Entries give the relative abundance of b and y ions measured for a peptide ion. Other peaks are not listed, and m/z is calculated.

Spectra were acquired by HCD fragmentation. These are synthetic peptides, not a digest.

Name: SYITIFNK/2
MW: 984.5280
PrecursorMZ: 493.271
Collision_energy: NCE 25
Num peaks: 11
147.113 3 y1
251.103 83 b2
261.156 11 y2
364.187 11 b3
368.224 11 y6++
408.224 22 y3
449.755 3 y7++
465.234 5 b4
521.308 18 y4
622.356 83 y5
735.440 100 y6

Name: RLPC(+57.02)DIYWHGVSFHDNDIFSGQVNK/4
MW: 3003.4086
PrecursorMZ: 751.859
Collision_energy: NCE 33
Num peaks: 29
147.113 33 y1
261.156 50 y2
270.192 7 b2
360.224 13 y3
527.276 10 b4
545.304 19 y5
621.298 19 b9++
628.626 19 b15+++
632.336 39 y6
634.303 12 y17+++
642.303 100 b5
649.809 26 b10++
666.641 7 b16+++
687.326 13 y12++
699.343 26 b11++
704.983 85 b17+++
742.678 14 b18+++
742.859 15 b12++
755.387 51 b6
779.405 57 y7
816.393 12 b13++
882.421 14 y16++
918.450 73 b7
950.950 14 y17++
1007.516 14 y9
1056.971 17 b17++
1104.530 48 b8
1121.559 7 y10
1236.585 12 y11

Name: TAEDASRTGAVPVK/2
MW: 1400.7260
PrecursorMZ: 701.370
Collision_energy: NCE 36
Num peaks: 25
147.113 40 y1
173.092 16 b2
246.181 15 y2
302.135 1 b3
343.234 69 y3
417.162 2 b4
442.302 4 y4
445.204 5 b9++
480.723 4 b10++
493.293 4 y10++
530.257 3 b11++
550.807 2 y11++
650.846 4 y13++
671.409 1 y7
731.332 4 b7
827.510 1 y8
889.401 5 b9
914.542 3 y9
960.438 53 b10
985.579 6 y10
1059.506 100 b11
1100.606 6 y11
1229.648 7 y12
1255.628 11 b13
1300.686 1 y13

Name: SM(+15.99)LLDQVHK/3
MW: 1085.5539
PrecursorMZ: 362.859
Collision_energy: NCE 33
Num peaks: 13
142.589 6 y2++
147.113 49 y1
192.124 2 y3++
235.075 59 b2
284.172 100 y2
313.666 5 y5++
348.159 39 b3
370.208 12 y6++
383.240 24 y3
461.243 3 b4
511.299 16 y4
626.326 61 y5
739.410 29 y6

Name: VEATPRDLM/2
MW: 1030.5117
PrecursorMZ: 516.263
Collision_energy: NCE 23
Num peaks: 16
150.058 6 y1
229.118 62 b2
300.155 13 b3
316.165 2 y5++
401.203 12 b4
402.208 4 y7++
441.738 5 b8++
466.729 4 y8++
498.256 2 b5
631.323 42 y5
654.357 2 b6
732.371 19 y6
769.384 1 b7
803.408 100 y7
882.468 7 b8
932.451 13 y8

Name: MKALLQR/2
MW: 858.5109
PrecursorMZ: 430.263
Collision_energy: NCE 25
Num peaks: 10
175.119 3 y1
260.143 13 b2
303.178 3 y2
331.180 6 b3
364.742 21 y6++
416.262 11 y3
444.264 2 b4
529.346 18 y4
600.383 100 y5
728.478 14 y6

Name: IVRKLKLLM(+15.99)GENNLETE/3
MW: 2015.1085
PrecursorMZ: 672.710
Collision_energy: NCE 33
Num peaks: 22
148.060 51 y1
213.160 2 b2
249.108 100 y2
369.261 6 b3
369.771 2 b6++
378.151 3 y3
426.313 2 b7++
482.855 4 b8++
497.356 3 b4
556.373 5 b9++
584.884 2 b10++
610.440 8 b5
649.405 8 b11++
706.426 20 b12++
738.535 6 b6
763.448 93 b13++
819.990 35 b14++
851.619 5 b7
884.511 30 b15++
935.035 2 b16++
964.703 5 b8
1111.738 2 b9

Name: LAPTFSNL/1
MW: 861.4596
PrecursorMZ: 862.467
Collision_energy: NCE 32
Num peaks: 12
185.128 3 b2
246.145 14 y2
282.181 2 b3
333.177 8 y3
383.229 4 b4
480.245 15 y4
530.297 4 b5
581.293 5 y5
617.329 2 b6
678.346 100 y6
731.372 4 b7
749.383 8 y7

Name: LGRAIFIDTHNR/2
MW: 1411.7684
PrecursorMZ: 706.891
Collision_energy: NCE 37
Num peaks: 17
171.113 7 b2
175.119 99 y1
327.214 17 b3
398.251 8 b4
426.221 7 y3
511.335 6 b5
527.268 100 y4
642.295 8 y5
650.349 6 y11++
658.404 13 b6
755.379 11 y6
886.515 77 b8
902.448 33 y7
987.562 9 b9
1015.532 13 y8
1086.569 23 y9
1238.664 13 b11

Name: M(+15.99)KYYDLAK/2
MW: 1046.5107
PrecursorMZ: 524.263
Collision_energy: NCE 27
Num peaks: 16
147.113 34 y1
218.150 19 y2
276.138 25 b2
331.234 35 y3
359.149 1 b5++
415.691 2 b6++
439.201 16 b3
446.261 8 y4
450.745 5 y7++
602.264 3 b4
609.324 30 y5
717.291 26 b5
772.388 100 y6
830.375 13 b6
900.483 11 y7
901.412 18 b7

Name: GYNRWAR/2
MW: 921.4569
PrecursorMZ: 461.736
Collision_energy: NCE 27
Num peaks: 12
175.119 100 y1
221.092 29 b2
246.156 18 y2
294.672 6 y4++
335.135 4 b3
351.693 11 y5++
432.235 48 y3
491.236 28 b4
588.336 2 y4
677.315 15 b5
702.379 3 y5
748.353 69 b6

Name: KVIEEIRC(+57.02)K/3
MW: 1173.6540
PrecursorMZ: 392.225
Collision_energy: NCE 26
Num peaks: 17
147.113 2 y1
228.171 3 b2
288.668 50 y4++
307.143 3 y2
341.255 2 b3
353.189 8 y5++
417.711 22 y6++
463.245 9 y3
470.297 2 b4
474.253 100 y7++
514.781 3 b8++
523.787 84 y8++
576.329 8 y4
599.340 3 b5
705.371 15 y5
834.414 32 y6
947.498 3 y7

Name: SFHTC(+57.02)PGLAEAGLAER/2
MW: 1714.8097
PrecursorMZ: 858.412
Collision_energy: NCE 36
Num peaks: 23
175.119 18 y1
235.108 1 b2
304.162 2 y2
372.167 40 b3
375.199 3 y3
473.214 14 b4
488.283 1 y4
542.293 1 y11++
545.304 5 y5
616.341 21 y6
622.309 1 y12++
633.245 5 b5
741.362 3 y14++
745.384 6 y7
816.421 14 y8
900.403 1 b8
929.505 5 y9
986.527 14 y10
1083.579 100 y11
1228.542 1 b12
1243.610 42 y12
1344.658 45 y13
1481.717 2 y14

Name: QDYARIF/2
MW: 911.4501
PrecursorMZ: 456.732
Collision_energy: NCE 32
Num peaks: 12
166.086 79 y1
244.093 7 b2
279.170 6 y2
317.651 5 b5++
335.190 4 y5++
374.193 25 b6++
435.271 36 y3
506.309 100 y4
634.294 3 b5
669.372 80 y5
747.378 17 b6
784.399 30 y6